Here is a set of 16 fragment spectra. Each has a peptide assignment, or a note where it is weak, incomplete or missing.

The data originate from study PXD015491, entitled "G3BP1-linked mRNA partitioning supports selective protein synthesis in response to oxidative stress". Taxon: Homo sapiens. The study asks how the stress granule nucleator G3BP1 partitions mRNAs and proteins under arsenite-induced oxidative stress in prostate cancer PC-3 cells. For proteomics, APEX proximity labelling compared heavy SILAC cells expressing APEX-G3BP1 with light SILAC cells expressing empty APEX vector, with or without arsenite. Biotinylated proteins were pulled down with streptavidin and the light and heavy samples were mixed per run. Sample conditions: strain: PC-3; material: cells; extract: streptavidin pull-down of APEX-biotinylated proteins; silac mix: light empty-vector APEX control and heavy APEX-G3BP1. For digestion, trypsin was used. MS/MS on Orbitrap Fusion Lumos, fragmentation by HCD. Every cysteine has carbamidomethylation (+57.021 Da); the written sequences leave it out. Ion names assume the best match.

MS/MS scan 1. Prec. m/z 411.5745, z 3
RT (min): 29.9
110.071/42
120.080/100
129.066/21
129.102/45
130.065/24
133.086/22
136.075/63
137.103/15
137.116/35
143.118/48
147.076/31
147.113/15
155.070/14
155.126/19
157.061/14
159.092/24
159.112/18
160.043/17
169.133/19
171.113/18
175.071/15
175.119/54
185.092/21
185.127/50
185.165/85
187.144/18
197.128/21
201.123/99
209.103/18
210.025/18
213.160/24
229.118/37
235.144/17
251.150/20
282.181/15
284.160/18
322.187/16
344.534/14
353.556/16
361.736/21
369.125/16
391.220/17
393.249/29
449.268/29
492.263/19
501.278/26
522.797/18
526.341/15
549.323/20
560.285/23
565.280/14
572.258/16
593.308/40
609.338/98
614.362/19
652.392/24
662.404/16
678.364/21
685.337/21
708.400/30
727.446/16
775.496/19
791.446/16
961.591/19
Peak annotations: 155.126 is y1+ +K(+8.01); 549.323 is y5+; 662.404 is y6+ +I; 775.496 is y7+ +L; 961.591 is y9+ +SV; 175.071 is b2+ +SS; 137.116 is y1-H2O+; 157.061 is b2-H2O+; 147.076 is a2+; 110.071 is H immonium
Proposed sequence: SSPSVLIHSLGK(+8.01)
Confidence: 80%
Competing matches: none of these (20%)

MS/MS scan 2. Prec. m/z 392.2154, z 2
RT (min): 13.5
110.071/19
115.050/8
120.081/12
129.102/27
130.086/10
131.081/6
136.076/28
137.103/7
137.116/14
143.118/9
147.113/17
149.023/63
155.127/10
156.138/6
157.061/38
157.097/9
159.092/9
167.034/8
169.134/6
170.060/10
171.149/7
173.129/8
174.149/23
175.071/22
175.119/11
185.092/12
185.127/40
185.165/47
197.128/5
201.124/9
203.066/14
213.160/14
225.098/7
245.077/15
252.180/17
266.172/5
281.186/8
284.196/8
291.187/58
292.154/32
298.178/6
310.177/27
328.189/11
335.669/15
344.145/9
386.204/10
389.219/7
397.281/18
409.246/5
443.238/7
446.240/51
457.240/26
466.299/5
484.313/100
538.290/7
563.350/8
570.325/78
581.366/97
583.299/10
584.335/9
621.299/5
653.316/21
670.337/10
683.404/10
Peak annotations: 185.127 is y1+ +R(+10.01); 284.196 is y2+ +V; 397.281 is y3+ +I; 484.313 is y4+ +S; 581.366 is y5+ +P; 291.187 is y5++; 203.066 is b2+ +SD; 466.299 is y4-H2O+; 563.350 is y5-H2O+; 175.071 is a2+; 298.178 is internal-PSI
Proposed sequence: SDPSIVR(+10.01)
Confidence: 99%
Modified residues: a heavy SILAC label on R7
Elemental formula: C26[13C]6H56N6[15N]4O12
Theoretical neutral mass: 782.4162 Da
Precursor error: +0.1 ppm
Bond coverage: 5 of 6
Order taken from the database: S1-D2

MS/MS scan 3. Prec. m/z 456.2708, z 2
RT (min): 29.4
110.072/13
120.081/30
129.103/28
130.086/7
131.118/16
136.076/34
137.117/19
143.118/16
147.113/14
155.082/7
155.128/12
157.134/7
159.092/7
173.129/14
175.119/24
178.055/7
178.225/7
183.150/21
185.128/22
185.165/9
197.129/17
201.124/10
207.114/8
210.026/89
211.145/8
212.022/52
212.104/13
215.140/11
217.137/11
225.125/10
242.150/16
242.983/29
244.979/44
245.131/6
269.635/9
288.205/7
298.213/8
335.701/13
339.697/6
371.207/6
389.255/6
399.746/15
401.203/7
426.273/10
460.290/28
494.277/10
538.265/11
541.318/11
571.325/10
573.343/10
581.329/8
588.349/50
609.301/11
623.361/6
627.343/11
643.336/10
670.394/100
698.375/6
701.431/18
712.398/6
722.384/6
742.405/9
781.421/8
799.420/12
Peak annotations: 185.128 is y1+ +R(+10.01); 426.273 is y3+ +LQ; 573.343 is y4+ +F; 670.394 is y5+ +P; 335.701 is y5++; 242.150 is b2+ +LQ; 781.421 is y6-NH3+; 225.125 is b2-NH3+; 120.081 is F immonium
Proposed sequence: LQPFLQR(+10.01)
Confidence: 95%
Modified residues: a heavy SILAC label on R7
Elemental formula: C36[13C]6H68N8[15N]4O10
Theoretical neutral mass: 910.5264 Da
Precursor error: +0.7 ppm
Bond coverage: 4 of 6
Order taken from the database: L1-Q2, L5-Q6

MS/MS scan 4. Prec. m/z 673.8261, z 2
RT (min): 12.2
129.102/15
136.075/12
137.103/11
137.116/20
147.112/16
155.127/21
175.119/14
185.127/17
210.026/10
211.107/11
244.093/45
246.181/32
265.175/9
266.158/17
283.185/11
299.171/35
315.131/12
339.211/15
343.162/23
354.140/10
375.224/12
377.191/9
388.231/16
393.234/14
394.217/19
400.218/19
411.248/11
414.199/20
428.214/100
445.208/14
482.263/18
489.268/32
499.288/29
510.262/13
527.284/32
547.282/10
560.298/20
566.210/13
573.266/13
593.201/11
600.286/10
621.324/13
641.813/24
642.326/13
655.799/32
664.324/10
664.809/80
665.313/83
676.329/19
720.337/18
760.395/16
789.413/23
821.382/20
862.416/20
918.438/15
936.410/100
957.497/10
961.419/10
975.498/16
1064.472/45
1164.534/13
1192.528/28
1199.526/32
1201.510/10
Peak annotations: 155.127 is y1+ +K(+8.01); 283.185 is y2+ +Q; 411.248 is y3+ +Q; 445.208 is b3+ +YR(+10.01)D; 573.266 is b4+ +Q; 720.337 is b5+ +F; 821.382 is b6+ +T; 936.410 is b7+ +D; 1064.472 is b8+ +Q; 1192.528 is b9+ +Q; 137.116 is y1-H2O+; 265.175 is y2-H2O+; 266.158 is y2-NH3+; 393.234 is y3-H2O+; 394.217 is y3-NH3+; 1164.534 is a9+; 665.313 is precursor-NH3++; 136.075 is Y immonium
Proposed sequence: YR(+10.01)DQFTDQQK(+8.01)
Confidence: 99%
Modified residues: a heavy SILAC label on R2 and a heavy SILAC label on K10
Elemental formula: C45[13C]12H85N11[15N]6O20
Theoretical neutral mass: 1345.6381 Da
Precursor error: -0.4 ppm
Bond coverage: 7 of 9
Order taken from the database: Y1-D3

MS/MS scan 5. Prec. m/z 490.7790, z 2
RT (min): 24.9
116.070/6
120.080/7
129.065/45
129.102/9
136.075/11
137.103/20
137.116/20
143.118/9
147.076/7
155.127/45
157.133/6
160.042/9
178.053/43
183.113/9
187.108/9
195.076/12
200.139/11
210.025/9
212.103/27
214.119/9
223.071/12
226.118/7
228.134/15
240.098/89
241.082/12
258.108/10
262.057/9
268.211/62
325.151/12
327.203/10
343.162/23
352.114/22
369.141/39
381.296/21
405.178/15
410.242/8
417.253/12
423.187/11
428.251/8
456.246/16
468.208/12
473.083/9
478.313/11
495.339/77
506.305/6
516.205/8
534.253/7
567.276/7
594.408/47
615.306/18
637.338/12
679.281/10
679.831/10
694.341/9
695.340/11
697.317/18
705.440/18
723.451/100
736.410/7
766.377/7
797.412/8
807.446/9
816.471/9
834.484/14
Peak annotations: 155.127 is y1+ +K(+8.01); 268.211 is y2+ +L; 381.296 is y3+ +I; 495.339 is y4+ +N; 594.408 is y5+ +V; 723.451 is y6+ +E; 258.108 is b2+ +EQ; 137.116 is y1-H2O+; 478.313 is y4-NH3+; 705.440 is y6-H2O+; 834.484 is y7-NH3+; 417.253 is y7-H2O++; 240.098 is b2-H2O+; 241.082 is b2-NH3+; 369.141 is b3-H2O+; 468.208 is b4-H2O+; 695.340 is b6-H2O+; 200.139 is internal-NI-CO; 214.119 is internal-VN; 228.134 is internal-NI; 325.151 is internal-EVN-H2O; 327.203 is internal-VNI; 343.162 is internal-EVN; 456.246 is internal-EVNI
Proposed sequence: EQEVNILK(+8.01)
Confidence: 99%
Modified residues: a heavy SILAC label on K8
Elemental formula: C36[13C]6H73N9[15N]2O15
Theoretical neutral mass: 979.5430 Da
Precursor error: +0.5 ppm
Bond coverage: 6 of 7
Order taken from the database: E1-Q2

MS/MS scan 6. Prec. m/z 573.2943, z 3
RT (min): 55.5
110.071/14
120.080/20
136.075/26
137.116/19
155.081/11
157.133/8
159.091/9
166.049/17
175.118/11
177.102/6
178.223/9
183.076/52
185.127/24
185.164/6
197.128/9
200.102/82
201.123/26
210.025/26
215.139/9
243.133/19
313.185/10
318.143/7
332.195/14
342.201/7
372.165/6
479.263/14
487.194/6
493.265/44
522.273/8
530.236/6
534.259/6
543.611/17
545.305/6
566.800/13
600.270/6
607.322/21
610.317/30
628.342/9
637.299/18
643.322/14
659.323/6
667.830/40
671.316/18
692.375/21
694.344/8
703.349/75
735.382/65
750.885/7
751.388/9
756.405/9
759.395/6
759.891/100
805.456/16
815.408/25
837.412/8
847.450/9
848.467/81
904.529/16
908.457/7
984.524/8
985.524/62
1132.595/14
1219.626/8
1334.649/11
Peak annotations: 185.127 is y1+ +R(+10.01); 332.195 is y2+ +F; 479.263 is y3+ +F; 607.322 is y4+ +Q; 735.382 is y5+ +Q; 848.467 is y6+ +L; 985.524 is y7+ +H; 493.265 is y7++; 1132.595 is y8+ +F; 566.800 is y8++; 1219.626 is y9+ +S; 610.317 is y9++; 1334.649 is y10+ +D; 667.830 is y10++; 703.349 is y11++ +A; 759.891 is y12++ +L; 200.102 is b2+ +AQ; 313.185 is b3+ +L; 694.344 is y11-H2O++; 750.885 is y12-H2O++; 815.408 is y13-NH3++; 183.076 is b2-NH3+; 372.165 is internal-SFH; 487.194 is internal-DSFH; 110.071 is H immonium; 120.080 is F immonium; 751.388 is y12-H2O++ iso1
Proposed sequence: AQLADSFHLQQFFR(+10.01)
Confidence: 99%
Modified residues: a heavy SILAC label on R14
Elemental formula: C73[13C]6H114N18[15N]4O21
Theoretical neutral mass: 1716.8612 Da
Precursor error: -0.1 ppm
Bond coverage: 12 of 13
Order taken from the database: A1-Q2

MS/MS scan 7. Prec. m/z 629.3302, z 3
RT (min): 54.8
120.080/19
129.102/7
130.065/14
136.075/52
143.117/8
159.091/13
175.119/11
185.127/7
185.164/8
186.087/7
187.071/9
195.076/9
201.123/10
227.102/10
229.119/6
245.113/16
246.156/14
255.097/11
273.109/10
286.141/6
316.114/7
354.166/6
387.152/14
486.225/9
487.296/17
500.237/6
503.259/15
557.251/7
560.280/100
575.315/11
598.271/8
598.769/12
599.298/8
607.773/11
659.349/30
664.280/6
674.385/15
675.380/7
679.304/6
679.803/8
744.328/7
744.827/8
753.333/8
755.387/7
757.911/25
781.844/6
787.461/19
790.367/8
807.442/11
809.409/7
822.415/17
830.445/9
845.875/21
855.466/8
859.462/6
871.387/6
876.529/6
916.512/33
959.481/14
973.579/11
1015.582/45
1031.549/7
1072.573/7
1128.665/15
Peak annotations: 575.315 is y5+; 674.385 is y6+ +V; 916.512 is y8+ +EL; 1015.582 is y9+ +V; 1128.665 is y10+ +I; 757.911 is y14++; 807.442 is y15++ +V; 273.109 is b2+ +E(+14.02)E; 129.102 is y1-H2O+; 255.097 is b2-H2O+; 354.166 is b3-H2O+; 245.113 is a2+; 286.141 is internal-EVG; 316.114 is internal-GEE; 387.152 is internal-GEEA
Proposed sequence: E(+14.02)EVGEEAIVELVENGKK
Confidence: 45%
Competing matches: EE(+14.02)VGEEAIVELVENGKK (45%)
The site of the modification is ambiguous.

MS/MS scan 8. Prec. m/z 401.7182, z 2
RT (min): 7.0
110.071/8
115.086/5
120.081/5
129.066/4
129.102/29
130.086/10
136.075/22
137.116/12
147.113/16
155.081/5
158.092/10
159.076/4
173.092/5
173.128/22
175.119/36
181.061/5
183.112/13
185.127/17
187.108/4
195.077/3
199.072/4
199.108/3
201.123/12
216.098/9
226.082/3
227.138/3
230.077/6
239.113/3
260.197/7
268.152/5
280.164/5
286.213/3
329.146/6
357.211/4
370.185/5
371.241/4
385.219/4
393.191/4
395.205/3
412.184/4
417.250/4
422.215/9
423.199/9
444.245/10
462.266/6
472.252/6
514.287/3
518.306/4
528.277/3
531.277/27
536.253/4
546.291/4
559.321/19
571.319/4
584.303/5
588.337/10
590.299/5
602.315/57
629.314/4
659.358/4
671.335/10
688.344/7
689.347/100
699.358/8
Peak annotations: 185.127 is y1+ +R(+10.01); 357.211 is y3+ +AT; 444.245 is y4+ +S; 531.277 is y5+ +S; 602.315 is y6+ +A; 689.347 is y7+ +S; 201.123 is b2+ +IS; 584.303 is y6-H2O+; 671.335 is y7-H2O+; 183.112 is b2-H2O+; 173.128 is a2+; 155.081 is internal-AT-H2O; 159.076 is internal-SA; 173.092 is internal-AT
Proposed sequence: ISASSATR(+10.01)
Confidence: 99%
Modified residues: a heavy SILAC label on R8
Elemental formula: C25[13C]6H57N7[15N]4O13
Theoretical neutral mass: 801.4220 Da
Precursor error: -0.2 ppm
Bond coverage: 6 of 7
Order taken from the database: A6-T7

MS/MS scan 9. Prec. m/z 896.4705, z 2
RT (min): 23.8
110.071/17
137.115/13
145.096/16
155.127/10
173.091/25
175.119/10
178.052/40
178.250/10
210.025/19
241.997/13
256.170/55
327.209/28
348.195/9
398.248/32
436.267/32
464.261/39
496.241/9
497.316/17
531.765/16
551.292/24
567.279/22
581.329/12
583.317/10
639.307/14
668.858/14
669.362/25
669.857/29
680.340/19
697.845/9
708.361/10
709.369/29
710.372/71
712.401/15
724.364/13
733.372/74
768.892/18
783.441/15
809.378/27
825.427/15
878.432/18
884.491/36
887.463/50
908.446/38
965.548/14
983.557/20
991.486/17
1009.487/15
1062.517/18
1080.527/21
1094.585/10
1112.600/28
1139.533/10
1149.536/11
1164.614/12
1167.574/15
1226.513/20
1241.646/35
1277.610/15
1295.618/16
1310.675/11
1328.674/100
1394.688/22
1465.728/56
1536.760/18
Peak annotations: 155.127 is y1+ +K(+8.01); 398.248 is y4+ +AAT; 497.316 is y5+ +V; 712.401 is y7+ +SQ; 783.441 is y8+ +A; 884.491 is y9+ +T; 983.557 is y10+ +V; 1112.600 is y11+ +E; 1241.646 is y12+ +E; 1328.674 is y13+ +S; 825.427 is y16++ +LAH; 464.261 is b5+; 551.292 is b6+ +S; 680.340 is b7+ +E; 809.378 is b8+ +E; 908.446 is b9+ +V; 1009.487 is b10+ +T; 1080.527 is b11+ +A; 1167.574 is b12+ +S; 1295.618 is b13+ +Q; 1394.688 is b14+ +V; 697.845 is b14++; 1465.728 is b15+ +A; 733.372 is b15++; 1536.760 is b16+ +A; 768.892 is b16++; 137.115 is y1-H2O+; 965.548 is y10-H2O+; 1094.585 is y11-H2O+; 1310.675 is y13-H2O+; 991.486 is b10-H2O+; 496.241 is b10-H2O++; 1062.517 is b11-H2O+; 531.765 is b11-H2O++; 1277.610 is b13-H2O+; 639.307 is b13-H2O++; 724.364 is b15-H2O++; 436.267 is a5+; 887.463 is precursor-H2O++; 145.096 is internal-TA-CO; 173.091 is internal-TA; 110.071 is H immonium
Proposed sequence: AALAHSEEVTASQVAATK(+8.01)
Confidence: 99%
Modified residues: a heavy SILAC label on K18
Elemental formula: C69[13C]6H126N20[15N]2O28
Theoretical neutral mass: 1790.9254 Da
Precursor error: +0.6 ppm
Bond coverage: 14 of 17
Order taken from the database: L3-H5

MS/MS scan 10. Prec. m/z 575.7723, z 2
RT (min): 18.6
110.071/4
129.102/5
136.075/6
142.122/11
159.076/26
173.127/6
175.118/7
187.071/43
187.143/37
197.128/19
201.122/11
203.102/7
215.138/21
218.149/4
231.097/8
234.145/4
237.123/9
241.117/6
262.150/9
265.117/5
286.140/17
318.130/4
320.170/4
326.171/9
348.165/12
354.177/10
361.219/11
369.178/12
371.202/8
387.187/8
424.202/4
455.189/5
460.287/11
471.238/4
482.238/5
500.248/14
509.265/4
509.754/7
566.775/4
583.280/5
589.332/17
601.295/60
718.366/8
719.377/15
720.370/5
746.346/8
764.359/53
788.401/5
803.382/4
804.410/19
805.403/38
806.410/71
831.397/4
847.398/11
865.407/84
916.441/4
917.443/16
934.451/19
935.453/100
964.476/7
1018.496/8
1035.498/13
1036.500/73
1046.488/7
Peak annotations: 218.149 is y2+ +AK; 371.202 is y3+ +H(+15.99); 500.248 is y4+ +E; 601.295 is y5+ +T; 764.359 is y6+ +Y; 865.407 is y7+ +T; 964.476 is y8+ +V; 1035.498 is y9+ +A; 187.071 is b2+ +DA; 286.140 is b3+ +V; 387.187 is b4+ +T; 129.102 is y1-H2O+; 201.122 is y2-NH3+; 354.177 is y3-NH3+; 482.238 is y4-H2O+; 583.280 is y5-H2O+; 746.346 is y6-H2O+; 847.398 is y7-H2O+; 424.202 is y7-H2O++; 1018.496 is y9-NH3+; 509.754 is y9-NH3++; 369.178 is b4-H2O+; 159.076 is a2+; 566.775 is precursor-H2O++; 203.102 is internal-TE-CO; 231.097 is internal-TE; 237.123 is internal-TY-CO; 265.117 is internal-TY; 455.189 is internal-TEH(+15.99)A; 110.071 is H immonium; 136.075 is Y immonium
Proposed sequence: DAVTYTEH(+15.99)AK
Confidence: 70%
Competing matches: none of these (30%)

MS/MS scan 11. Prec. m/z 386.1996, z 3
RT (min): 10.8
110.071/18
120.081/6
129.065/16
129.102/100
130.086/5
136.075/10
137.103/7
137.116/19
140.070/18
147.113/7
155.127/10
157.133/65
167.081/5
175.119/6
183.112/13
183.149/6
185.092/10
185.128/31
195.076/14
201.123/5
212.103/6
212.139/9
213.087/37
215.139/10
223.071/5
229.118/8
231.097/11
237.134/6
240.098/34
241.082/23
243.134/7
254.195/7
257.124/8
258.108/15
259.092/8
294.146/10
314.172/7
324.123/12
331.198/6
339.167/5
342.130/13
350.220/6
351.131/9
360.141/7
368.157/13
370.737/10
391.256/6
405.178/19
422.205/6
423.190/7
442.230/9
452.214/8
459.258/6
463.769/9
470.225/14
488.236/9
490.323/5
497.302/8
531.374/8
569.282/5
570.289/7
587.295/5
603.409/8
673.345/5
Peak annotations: none
Proposed sequence: no reliable match

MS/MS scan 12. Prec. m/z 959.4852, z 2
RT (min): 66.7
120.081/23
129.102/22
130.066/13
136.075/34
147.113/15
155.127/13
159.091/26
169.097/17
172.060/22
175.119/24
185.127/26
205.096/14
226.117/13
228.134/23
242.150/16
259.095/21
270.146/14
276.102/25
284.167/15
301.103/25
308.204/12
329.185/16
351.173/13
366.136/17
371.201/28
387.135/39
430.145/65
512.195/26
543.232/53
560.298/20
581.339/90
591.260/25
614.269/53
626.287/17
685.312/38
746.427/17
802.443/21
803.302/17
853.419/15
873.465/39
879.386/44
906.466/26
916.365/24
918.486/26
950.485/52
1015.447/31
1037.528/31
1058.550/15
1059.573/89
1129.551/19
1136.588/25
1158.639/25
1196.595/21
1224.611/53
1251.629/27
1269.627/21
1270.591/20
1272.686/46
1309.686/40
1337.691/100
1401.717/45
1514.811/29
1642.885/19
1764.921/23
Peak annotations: 185.127 is y1+ +R(+10.01); 802.443 is y6+; 873.465 is y7+ +A; 1059.573 is y9+ +SV; 1158.639 is y10+ +V; 1272.686 is y11+ +N; 1401.717 is y12+ +E; 1514.811 is y13+ +L; 1642.885 is y14+ +Q; 276.102 is b2+ +QM(+15.99); 387.135 is b3-NH3+; 950.485 is precursor-H2O++; 120.081 is F immonium
Proposed sequence: QM(+15.99)QLENVSVALEFLDR(+10.01)
Confidence: 99%
Modified residues: oxidation on M2 and a heavy SILAC label on R16
Elemental formula: C76[13C]6H134N18[15N]4O28S
Theoretical neutral mass: 1916.9541 Da
Precursor error: +0.9 ppm
Bond coverage: 9 of 15
Order taken from the database: Q1-M2, S8-V9, L11-D15

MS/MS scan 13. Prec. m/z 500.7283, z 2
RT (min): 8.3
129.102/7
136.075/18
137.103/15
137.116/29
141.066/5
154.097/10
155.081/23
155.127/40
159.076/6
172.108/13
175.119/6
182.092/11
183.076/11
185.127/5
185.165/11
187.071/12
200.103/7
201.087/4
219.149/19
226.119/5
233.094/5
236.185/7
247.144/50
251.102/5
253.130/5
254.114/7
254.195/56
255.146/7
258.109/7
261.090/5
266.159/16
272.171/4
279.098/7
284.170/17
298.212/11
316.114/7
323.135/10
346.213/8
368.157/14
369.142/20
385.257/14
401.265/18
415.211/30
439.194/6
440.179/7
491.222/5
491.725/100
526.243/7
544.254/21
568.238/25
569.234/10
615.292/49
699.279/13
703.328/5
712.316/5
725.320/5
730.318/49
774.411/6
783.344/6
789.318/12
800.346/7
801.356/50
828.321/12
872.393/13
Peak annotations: 155.127 is y1+ +K(+8.01); 284.170 is y2+ +E; 415.211 is y3+ +M; 544.254 is y4+ +E; 615.292 is y5+ +A; 730.318 is y6+ +D; 801.356 is y7+ +A; 872.393 is y8+ +A; 200.103 is b2+ +QA; 137.116 is y1-H2O+; 266.159 is y2-H2O+; 526.243 is y4-H2O+; 783.344 is y7-H2O+; 182.092 is b2-H2O+; 183.076 is b2-NH3+; 253.130 is b3-H2O+; 254.114 is b3-NH3+; 368.157 is b4-H2O+; 369.142 is b4-NH3+; 439.194 is b5-H2O+; 440.179 is b5-NH3+; 568.238 is b6-H2O+; 699.279 is b7-H2O+; 828.321 is b8-H2O+; 172.108 is a2+; 491.725 is precursor-H2O++; 159.076 is internal-AD-CO; 187.071 is internal-AD; 201.087 is internal-AE; 233.094 is internal-EM-CO; 258.109 is internal-AAD; 261.090 is internal-EM; 316.114 is internal-DAE
Proposed sequence: QAADAEMEK(+8.01)
Confidence: 99%
Modified residues: a heavy SILAC label on K9
Elemental formula: C33[13C]6H65N9[15N]2O17S
Theoretical neutral mass: 999.4423 Da
Precursor error: -0.2 ppm
Bond coverage: 8 of 8
Order taken from the database: none

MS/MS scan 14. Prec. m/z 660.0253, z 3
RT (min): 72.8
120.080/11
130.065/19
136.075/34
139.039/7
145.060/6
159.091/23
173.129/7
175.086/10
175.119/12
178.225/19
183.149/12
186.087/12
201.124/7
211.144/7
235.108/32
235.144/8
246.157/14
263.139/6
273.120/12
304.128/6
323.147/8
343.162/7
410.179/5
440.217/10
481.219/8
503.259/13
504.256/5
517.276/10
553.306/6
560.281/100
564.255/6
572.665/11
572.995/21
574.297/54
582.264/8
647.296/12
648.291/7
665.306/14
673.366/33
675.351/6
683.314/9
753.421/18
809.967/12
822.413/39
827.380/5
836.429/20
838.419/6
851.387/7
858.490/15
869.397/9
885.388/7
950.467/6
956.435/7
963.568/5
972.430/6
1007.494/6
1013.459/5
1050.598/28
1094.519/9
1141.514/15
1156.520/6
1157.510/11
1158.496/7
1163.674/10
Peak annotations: 963.568 is y8+; 1050.598 is y9+ +S; 1163.674 is y10+ +L; 753.421 is y13++ +NDL; 809.967 is y14++ +L; 858.490 is y15++ +P; 572.665 is y15+++; 235.108 is a2+; 120.080 is F immonium; 572.995 is y15+++ iso1
Proposed sequence: DFPLNDLLSATELDK(+8.01)IR(+10.01)
Confidence: 80%
Competing matches: none of these (20%)

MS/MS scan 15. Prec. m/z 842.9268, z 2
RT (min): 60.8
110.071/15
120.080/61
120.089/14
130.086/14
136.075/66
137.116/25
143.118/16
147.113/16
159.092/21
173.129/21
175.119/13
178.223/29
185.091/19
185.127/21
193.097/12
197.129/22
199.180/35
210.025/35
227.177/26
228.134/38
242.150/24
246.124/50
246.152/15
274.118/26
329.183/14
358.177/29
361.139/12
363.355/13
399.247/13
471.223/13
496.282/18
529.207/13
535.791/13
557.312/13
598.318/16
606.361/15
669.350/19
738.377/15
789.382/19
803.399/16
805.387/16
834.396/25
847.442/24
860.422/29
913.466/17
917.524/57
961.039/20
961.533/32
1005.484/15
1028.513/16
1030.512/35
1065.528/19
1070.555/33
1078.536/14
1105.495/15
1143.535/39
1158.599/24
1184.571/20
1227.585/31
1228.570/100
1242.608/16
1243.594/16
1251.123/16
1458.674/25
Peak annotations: 185.127 is y1+ +R(+10.01); 598.318 is y5+; 669.350 is y6+ +A; 913.466 is y8+ +ML; 1028.513 is y9+ +D; 1143.535 is y10+ +D; 1242.608 is y11+ +V; 1458.674 is y13+ +DT; 227.177 is b2+ +LL; 1184.571 is b11-NH3+; 199.180 is a2+
Proposed sequence: LLDTVDDMLANDIAR(+10.01)
Confidence: 99%
Modified residues: a heavy SILAC label on R15
Elemental formula: C64[13C]6H119N15[15N]4O26S
Theoretical neutral mass: 1683.8377 Da
Precursor error: +0.8 ppm
Bond coverage: 8 of 14
Order taken from the database: D3-T4, M8-L9, N11-A14

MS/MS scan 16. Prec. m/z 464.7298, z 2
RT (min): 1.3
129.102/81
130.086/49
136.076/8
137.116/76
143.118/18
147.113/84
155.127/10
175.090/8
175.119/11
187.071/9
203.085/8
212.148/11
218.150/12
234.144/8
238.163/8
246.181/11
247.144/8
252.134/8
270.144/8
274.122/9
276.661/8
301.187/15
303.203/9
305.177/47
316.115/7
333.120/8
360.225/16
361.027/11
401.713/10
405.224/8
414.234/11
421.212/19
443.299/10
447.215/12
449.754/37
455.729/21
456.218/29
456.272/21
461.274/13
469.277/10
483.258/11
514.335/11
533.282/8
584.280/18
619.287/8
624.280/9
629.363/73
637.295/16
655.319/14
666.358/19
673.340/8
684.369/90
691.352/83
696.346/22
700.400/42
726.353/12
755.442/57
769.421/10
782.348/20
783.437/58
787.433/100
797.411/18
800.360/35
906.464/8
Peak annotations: 147.113 is y1+ +K; 218.150 is y2+ +A; 305.177 is y3+ +S; 637.295 is y5+ +NW(+31.99); 800.360 is y6+ +Y; 624.280 is b4+; 782.348 is b6+ +SA; 129.102 is y1-H2O+; 130.086 is y1-NH3+; 619.287 is y5-H2O+; 455.729 is precursor-H2O++; 456.218 is precursor-NH3++; 136.076 is Y immonium
Proposed sequence: KYNW(+31.99)SAK
Confidence: 90%
Modified residues: dioxidation on W4
Elemental formula: C42H61N11O13
Theoretical neutral mass: 927.4450 Da
Precursor error: +0.0 ppm
Bond coverage: 5 of 6
Order taken from the database: N3-W4